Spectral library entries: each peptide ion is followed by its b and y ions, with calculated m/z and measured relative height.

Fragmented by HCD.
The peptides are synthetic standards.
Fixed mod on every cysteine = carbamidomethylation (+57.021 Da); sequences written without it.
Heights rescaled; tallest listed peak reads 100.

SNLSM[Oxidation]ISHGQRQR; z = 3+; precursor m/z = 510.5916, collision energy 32
#1 (175.119; 3) = y(1)
#2 (202.082; 58) = b(2)
#3 (315.166; 3) = b(3)
#4 (322.683; 2) = y(5)++
#5 (391.212; 3) = y(6)++
#6 (434.728; 21) = y(7)++
#7 (491.270; 31) = y(8)++
#8 (564.788; 35) = y(9)++
#9 (608.304; 100) = y(10)++
#10 (664.846; 51) = y(11)++
#11 (721.868; 3) = y(12)++

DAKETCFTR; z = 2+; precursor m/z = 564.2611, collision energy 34
#1 (175.119; 29) = y(1)
#2 (187.071; 9) = b(2)
#3 (276.167; 6) = y(2)
#4 (315.166; 6) = b(3)
#5 (423.235; 8) = y(3)
#6 (444.209; 15) = b(4)
#7 (471.229; 65) = y(7)++
#8 (506.748; 36) = y(8)++
#9 (545.257; 3) = b(5)
#10 (583.266; 20) = y(4)
#11 (684.313; 77) = y(5)
#12 (813.356; 100) = y(6)
#13 (941.451; 14) = y(7)

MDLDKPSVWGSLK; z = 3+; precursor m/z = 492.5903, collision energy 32
#1 (147.113; 17) = y(1)
#2 (247.075; 25) = b(2)
#3 (260.197; 6) = y(2)
#4 (347.229; 5) = y(3)
#5 (360.159; 1) = b(3)
#6 (404.250; 19) = y(4)
#7 (437.245; 9) = y(8)++
#8 (443.721; 1) = b(8)++
#9 (475.186; 2) = b(4)
#10 (501.293; 18) = y(9)++
#11 (558.806; 8) = y(10)++
#12 (590.330; 28) = y(5)
#13 (615.348; 13) = y(11)++
#14 (672.862; 38) = y(12)++
#15 (689.398; 6) = y(6)
#16 (776.430; 10) = y(7)
#17 (787.365; 1) = b(7)
#18 (873.483; 100) = y(8)
#19 (886.434; 2) = b(8)
#20 (1001.578; 5) = y(9)
#21 (1116.605; 6) = y(10)

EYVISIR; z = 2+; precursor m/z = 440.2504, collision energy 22
#1 (175.119; 4) = y(1)
#2 (244.663; 5) = y(4)++
#3 (288.203; 8) = y(2)
#4 (293.113; 18) = b(2)
#5 (294.197; 14) = y(5)++
#6 (375.235; 100) = y(3)
#7 (375.729; 1) = y(6)++
#8 (392.182; 5) = b(3)
#9 (488.319; 83) = y(4)
#10 (505.266; 1) = b(4)
#11 (587.388; 45) = y(5)
#12 (750.451; 2) = y(6)

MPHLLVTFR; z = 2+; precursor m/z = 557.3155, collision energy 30
#1 (175.119; 8) = y(1)
#2 (229.101; 2) = b(2)
#3 (322.187; 1) = y(2)
#4 (366.159; 9) = b(3)
#5 (423.235; 6) = y(3)
#6 (443.269; 100) = y(7)++
#7 (479.243; 4) = b(4)
#8 (491.795; 19) = y(8)++
#9 (522.303; 17) = y(4)
#10 (635.388; 58) = y(5)
#11 (748.472; 42) = y(6)
#12 (885.531; 20) = y(7)
#13 (982.583; 5) = y(8)

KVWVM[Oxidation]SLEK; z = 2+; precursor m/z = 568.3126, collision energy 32
#1 (147.113; 22) = y(1)
#2 (228.171; 21) = b(2)
#3 (276.155; 11) = y(2)
#4 (330.681; 3) = b(5)++
#5 (374.197; 1) = b(6)++
#6 (389.239; 5) = y(3)
#7 (414.250; 7) = b(3)
#8 (454.731; 4) = y(7)++
#9 (476.271; 14) = y(4)
#10 (504.265; 1) = y(8)++
#11 (513.318; 5) = b(4)
#12 (623.307; 21) = y(5)
#13 (660.354; 2) = b(5)
#14 (722.375; 28) = y(6)
#15 (747.386; 6) = b(6)
#16 (860.470; 6) = b(7)
#17 (908.455; 100) = y(7)
#18 (989.512; 6) = b(8)
#19 (1007.523; 32) = y(8)

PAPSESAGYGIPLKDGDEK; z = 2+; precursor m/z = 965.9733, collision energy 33
#1 (147.113; 3) = y(1)
#2 (169.097; 14) = b(2)
#3 (266.150; 1) = b(3)
#4 (276.155; 15) = y(2)
#5 (353.182; 1) = b(4)
#6 (391.182; 1) = y(3)
#7 (448.204; 19) = y(4)
#8 (482.225; 6) = b(5)
#9 (563.231; 18) = y(5)
#10 (569.257; 4) = b(6)
#11 (640.294; 4) = b(7)
#12 (681.849; 1) = y(13)++
#13 (691.326; 13) = y(6)
#14 (697.315; 2) = b(8)
#15 (725.365; 1) = y(14)++
#16 (789.886; 1) = y(15)++
#17 (804.410; 3) = y(7)
#18 (828.399; 2) = b(17)++
#19 (833.402; 5) = y(16)++
#20 (860.378; 6) = b(9)
#21 (881.928; 90) = y(17)++
#22 (892.921; 1) = b(18)++
#23 (901.463; 100) = y(8)
#24 (917.447; 17) = y(18)++
#25 (1014.547; 6) = y(9)
#26 (1030.484; 13) = b(11)
#27 (1071.568; 27) = y(10)
#28 (1234.631; 6) = y(11)
#29 (1240.621; 1) = b(13)
#30 (1291.653; 21) = y(12)
#31 (1362.690; 9) = y(13)
#32 (1449.722; 10) = y(14)
#33 (1483.743; 1) = b(15)
#34 (1762.849; 3) = y(17)

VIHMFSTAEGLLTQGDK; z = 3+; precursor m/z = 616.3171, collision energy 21
#1 (147.113; 3) = y(1)
#2 (213.160; 1) = b(2)
#3 (262.140; 3) = y(2)
#4 (274.637; 1) = y(5)++
#5 (319.161; 14) = y(3)
#6 (331.179; 13) = y(6)++
#7 (350.219; 3) = b(3)
#8 (387.721; 8) = y(7)++
#9 (408.707; 2) = b(7)++
#10 (416.232; 12) = y(8)++
#11 (444.226; 11) = b(8)++
#12 (447.220; 16) = y(4)
#13 (480.753; 9) = y(9)++
#14 (481.259; 8) = b(4)
#15 (508.747; 19) = b(9)++
#16 (516.272; 5) = y(10)++
#17 (537.258; 36) = b(10)++
#18 (548.267; 89) = y(5)
#19 (593.800; 34) = b(11)++
#20 (610.312; 18) = y(12)++
#21 (628.328; 7) = b(5)
#22 (650.342; 12) = b(12)++
#23 (661.352; 100) = y(6)
#24 (700.866; 5) = b(13)++
#25 (715.360; 6) = b(6)
#26 (764.895; 3) = b(14)++
#27 (774.436; 15) = y(7)
#28 (793.406; 1) = b(15)++
#29 (816.407; 9) = b(7)
#30 (817.896; 1) = y(15)++
#31 (831.457; 56) = y(8)
#32 (850.919; 1) = b(16)++
#33 (887.444; 17) = b(8)
#34 (960.500; 19) = y(9)
#35 (1016.487; 14) = b(9)
#36 (1031.537; 2) = y(10)
#37 (1073.508; 44) = b(10)
#38 (1186.593; 16) = b(11)
#39 (1299.677; 1) = b(12)